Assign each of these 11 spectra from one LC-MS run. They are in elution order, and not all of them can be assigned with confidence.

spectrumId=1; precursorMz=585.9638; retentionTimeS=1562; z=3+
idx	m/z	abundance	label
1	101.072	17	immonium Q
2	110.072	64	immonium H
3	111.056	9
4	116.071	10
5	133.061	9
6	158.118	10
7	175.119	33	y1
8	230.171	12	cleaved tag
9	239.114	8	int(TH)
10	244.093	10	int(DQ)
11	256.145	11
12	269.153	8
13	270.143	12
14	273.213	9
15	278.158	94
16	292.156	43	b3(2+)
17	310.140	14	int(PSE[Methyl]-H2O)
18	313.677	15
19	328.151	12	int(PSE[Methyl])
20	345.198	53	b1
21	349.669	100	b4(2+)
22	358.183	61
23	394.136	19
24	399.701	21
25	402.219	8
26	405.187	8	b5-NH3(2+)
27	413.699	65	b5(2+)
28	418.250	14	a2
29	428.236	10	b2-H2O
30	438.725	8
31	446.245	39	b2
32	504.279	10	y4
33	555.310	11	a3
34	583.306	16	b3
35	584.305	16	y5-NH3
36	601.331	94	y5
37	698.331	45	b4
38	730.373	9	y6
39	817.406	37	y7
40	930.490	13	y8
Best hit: [TMT6plex]-DTHDQLSEPSE[Methyl]VR
P(correct): 85%
Other contenders: something else, probability 15%

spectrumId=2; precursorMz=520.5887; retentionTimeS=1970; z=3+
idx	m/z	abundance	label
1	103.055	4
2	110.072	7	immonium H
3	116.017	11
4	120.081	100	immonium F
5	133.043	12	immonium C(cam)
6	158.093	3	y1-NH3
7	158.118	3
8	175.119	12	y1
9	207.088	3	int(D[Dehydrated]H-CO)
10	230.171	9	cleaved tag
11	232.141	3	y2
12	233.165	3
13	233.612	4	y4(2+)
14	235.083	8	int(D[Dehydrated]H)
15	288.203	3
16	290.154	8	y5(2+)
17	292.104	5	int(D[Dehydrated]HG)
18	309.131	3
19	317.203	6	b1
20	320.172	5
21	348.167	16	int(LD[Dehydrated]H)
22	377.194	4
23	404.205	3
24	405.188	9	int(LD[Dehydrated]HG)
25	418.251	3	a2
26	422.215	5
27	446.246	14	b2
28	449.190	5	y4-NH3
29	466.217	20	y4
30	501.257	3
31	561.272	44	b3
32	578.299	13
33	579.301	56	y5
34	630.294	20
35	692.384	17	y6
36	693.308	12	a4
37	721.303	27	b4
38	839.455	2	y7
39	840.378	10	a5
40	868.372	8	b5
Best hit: [TMT6plex]-SEDC[Carbamidomethyl]FILD[Dehydrated]HGR
P(correct): 85%
Other contenders: something else, probability 15%

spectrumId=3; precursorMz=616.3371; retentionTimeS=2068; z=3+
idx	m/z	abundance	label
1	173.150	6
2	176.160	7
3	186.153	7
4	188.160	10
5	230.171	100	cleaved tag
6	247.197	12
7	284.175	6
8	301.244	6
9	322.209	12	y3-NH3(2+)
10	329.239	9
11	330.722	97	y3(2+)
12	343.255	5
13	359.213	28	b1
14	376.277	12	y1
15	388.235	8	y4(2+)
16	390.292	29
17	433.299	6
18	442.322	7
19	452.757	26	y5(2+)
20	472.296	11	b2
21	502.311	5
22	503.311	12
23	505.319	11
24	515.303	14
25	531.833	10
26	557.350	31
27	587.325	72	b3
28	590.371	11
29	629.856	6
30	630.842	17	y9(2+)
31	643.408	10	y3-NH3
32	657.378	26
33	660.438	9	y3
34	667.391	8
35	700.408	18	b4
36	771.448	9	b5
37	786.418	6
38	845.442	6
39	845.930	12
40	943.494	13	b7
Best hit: [TMT6plex]-ELDIAGDEDNR[Methyl]K[TMT6plex]
P(correct): 90%

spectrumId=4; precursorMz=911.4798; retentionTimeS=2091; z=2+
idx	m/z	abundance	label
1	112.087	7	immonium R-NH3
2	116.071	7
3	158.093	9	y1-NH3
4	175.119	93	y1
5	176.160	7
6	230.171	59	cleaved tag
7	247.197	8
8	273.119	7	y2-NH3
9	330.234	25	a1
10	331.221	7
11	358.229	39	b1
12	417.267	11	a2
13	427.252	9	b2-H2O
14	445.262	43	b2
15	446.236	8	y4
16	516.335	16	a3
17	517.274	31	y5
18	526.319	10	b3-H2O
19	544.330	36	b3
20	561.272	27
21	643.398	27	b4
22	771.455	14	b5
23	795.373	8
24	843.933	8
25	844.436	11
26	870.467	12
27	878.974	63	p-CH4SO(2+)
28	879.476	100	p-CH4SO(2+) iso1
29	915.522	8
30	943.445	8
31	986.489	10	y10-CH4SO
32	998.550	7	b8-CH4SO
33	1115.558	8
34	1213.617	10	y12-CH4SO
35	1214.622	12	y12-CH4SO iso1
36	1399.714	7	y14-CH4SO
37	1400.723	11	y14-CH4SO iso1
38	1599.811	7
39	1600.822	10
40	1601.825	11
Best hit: [TMT6plex]-QSVVQSGM[Oxidation]LEAGVDR at M+1
P(correct): 99%

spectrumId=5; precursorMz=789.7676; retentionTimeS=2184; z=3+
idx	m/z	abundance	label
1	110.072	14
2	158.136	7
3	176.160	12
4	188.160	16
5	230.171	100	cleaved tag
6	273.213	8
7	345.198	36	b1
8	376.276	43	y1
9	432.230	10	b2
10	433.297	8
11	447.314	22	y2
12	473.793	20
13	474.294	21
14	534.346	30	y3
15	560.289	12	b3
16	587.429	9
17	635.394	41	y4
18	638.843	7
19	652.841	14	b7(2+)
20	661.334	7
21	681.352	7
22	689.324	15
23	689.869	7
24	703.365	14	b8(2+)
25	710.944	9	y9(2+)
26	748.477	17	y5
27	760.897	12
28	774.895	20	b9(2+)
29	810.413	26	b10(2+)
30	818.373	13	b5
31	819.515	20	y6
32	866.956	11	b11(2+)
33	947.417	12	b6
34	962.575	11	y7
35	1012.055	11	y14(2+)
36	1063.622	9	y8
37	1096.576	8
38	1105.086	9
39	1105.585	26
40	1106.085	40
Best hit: [TMT6plex]-DSQEEEK[TMT6plex]TE[Methyl]ALTSAK[TMT6plex]
P(correct): 90%

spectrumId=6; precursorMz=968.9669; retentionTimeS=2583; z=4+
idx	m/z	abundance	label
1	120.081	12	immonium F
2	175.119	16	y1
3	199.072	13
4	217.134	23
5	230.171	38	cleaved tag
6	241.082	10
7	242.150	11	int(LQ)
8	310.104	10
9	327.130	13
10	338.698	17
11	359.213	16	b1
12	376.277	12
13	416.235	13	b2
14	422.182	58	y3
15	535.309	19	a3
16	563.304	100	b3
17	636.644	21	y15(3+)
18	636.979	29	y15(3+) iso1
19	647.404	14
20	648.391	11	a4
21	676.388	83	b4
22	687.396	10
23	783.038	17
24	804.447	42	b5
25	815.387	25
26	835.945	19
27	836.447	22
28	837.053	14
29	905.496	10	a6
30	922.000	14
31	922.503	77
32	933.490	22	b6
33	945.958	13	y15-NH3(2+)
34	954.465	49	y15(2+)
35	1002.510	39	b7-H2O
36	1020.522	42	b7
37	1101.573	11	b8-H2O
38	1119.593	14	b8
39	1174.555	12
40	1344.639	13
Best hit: [TMT6plex]-EGFLQESVPFPPM[Oxidation]SGDSRPGK[TMT6plex]QEGSSQDSC[Carbamidomethyl]R at M+2
P(correct): 55%
Other contenders: [TMT6plex]-EGFLQESVP[Oxidation]FPPMSGDSRPGK[TMT6plex]QEGSSQDSC[Carbamidomethyl]R at M+2, probability 10%; [TMT6plex]-EGFLQESVPFP[Oxidation]PMSGDSRPGK[TMT6plex]QEGSSQDSC[Carbamidomethyl]R at M+2, probability 10%; [TMT6plex]-EGFLQESVPFPP[Oxidation]MSGDSRPGK[TMT6plex]QEGSSQDSC[Carbamidomethyl]R at M+2, probability 10%; something else, probability 15%
Too few site-determining ions to place the modification firmly.

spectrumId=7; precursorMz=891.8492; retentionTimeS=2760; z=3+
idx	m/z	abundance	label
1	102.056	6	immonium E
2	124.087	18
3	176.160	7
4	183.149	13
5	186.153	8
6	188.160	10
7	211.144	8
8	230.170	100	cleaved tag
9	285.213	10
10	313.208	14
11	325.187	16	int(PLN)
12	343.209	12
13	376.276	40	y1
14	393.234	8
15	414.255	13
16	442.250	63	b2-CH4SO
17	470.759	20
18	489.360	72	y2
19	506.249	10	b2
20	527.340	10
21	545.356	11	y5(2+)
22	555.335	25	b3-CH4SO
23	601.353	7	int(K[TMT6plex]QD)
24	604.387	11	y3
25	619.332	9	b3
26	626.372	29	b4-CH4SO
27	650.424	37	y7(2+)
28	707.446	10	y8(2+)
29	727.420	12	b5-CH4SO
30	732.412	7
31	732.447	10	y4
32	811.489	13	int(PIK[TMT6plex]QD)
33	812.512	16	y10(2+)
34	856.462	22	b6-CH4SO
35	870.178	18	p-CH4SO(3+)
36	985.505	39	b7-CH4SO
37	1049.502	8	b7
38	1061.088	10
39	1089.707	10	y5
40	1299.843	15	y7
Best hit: [TMT6plex]-M[Oxidation]EIATEEPLNPIK[TMT6plex]QDIK[TMT6plex] at M+1
P(correct): 99%

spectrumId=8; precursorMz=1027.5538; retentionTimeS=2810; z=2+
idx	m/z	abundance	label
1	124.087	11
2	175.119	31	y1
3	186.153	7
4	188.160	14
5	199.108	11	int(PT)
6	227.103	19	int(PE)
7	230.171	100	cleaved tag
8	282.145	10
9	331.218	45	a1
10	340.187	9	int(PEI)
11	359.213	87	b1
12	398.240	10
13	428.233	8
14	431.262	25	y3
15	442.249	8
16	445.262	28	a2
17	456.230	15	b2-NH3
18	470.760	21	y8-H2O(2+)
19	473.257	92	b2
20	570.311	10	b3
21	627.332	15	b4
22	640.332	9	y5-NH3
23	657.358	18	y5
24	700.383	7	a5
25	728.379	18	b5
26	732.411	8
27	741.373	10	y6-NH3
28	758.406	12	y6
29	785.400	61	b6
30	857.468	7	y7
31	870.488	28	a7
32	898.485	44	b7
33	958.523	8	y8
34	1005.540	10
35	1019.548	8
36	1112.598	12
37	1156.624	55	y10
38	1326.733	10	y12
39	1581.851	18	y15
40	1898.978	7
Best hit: [TMT6plex]-ENPGTGIPTTVTPEIE[Methyl]R
P(correct): 85%
Other contenders: something else, probability 15%

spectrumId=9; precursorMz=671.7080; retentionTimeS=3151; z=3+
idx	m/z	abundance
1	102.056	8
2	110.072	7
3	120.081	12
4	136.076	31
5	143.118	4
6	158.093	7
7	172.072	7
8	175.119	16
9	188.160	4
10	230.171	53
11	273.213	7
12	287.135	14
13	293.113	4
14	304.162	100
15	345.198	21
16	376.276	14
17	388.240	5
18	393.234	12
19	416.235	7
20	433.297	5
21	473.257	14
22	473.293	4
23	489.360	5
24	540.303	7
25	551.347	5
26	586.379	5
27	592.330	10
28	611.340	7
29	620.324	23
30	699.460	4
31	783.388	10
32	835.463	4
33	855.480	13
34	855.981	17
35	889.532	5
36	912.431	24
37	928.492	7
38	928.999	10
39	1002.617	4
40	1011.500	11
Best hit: unidentified

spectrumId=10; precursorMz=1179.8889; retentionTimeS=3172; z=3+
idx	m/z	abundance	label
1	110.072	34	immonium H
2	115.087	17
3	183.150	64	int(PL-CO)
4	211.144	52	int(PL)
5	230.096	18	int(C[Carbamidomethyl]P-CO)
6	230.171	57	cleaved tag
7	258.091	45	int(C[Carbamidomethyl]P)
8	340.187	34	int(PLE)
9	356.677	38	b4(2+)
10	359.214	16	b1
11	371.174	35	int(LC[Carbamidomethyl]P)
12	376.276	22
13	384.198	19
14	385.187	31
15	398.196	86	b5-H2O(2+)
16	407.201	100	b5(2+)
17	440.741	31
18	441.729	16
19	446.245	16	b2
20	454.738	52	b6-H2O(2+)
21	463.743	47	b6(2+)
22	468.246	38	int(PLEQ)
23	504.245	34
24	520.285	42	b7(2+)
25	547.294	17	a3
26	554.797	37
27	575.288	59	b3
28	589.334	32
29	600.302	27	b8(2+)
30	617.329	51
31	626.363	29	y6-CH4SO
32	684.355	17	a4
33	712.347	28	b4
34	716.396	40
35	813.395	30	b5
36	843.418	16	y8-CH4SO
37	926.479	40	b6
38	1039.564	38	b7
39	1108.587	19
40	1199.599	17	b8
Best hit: [TMT6plex]-ESEHTLLC[Carbamidomethyl]PLEQVPC[Carbamidomethyl]LN[Deamidated]SEYGC[Carbamidomethyl]PLSM[Oxidation]AR at M+1
P(correct): 35%
Other contenders: [TMT6plex]-ESEHTLLC[Carbamidomethyl]PLEQVPC[Carbamidomethyl]LNSEYGC[Carbamidomethyl]PLSM[Oxidation]AR at M+2, probability 30%; [TMT6plex]-ESEHTLLC[Carbamidomethyl]PLEQ[Deamidated]VPC[Carbamidomethyl]LNSEYGC[Carbamidomethyl]PLSM[Oxidation]AR at M+1, probability 20%; something else, probability 15%
The 1 Da shift has two readings: isotope or deamidation.

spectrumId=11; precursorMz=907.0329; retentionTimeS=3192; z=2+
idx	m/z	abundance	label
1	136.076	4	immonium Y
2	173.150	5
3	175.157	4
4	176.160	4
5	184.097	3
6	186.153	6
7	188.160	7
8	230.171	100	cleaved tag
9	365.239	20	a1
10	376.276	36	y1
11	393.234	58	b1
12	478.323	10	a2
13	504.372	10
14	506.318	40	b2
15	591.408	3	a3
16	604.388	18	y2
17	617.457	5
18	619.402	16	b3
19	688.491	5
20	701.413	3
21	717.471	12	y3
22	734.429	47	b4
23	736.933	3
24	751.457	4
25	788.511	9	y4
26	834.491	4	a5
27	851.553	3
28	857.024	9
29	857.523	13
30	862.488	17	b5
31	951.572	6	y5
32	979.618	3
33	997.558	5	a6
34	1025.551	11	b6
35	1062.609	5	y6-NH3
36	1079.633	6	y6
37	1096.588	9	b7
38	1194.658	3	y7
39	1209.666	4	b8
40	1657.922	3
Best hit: [TMT6plex]-YLLDQYALK[Succinyl]K[TMT6plex]
P(correct): 90%

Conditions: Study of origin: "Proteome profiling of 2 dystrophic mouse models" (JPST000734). The sample under study is from Mus musculus. Conditions of this sample: strain: C57BL/6 background; material: tibialis anterior muscle; health: mixed: healthy and Duchenne muscular dystrophy models; multiplexed genotypes: wild type, mdx, mdx52 (3 mice each); fraction: IEF fraction 43. Peptides were generated by digestion with trypsin. These are HCD spectra acquired on Q Exactive.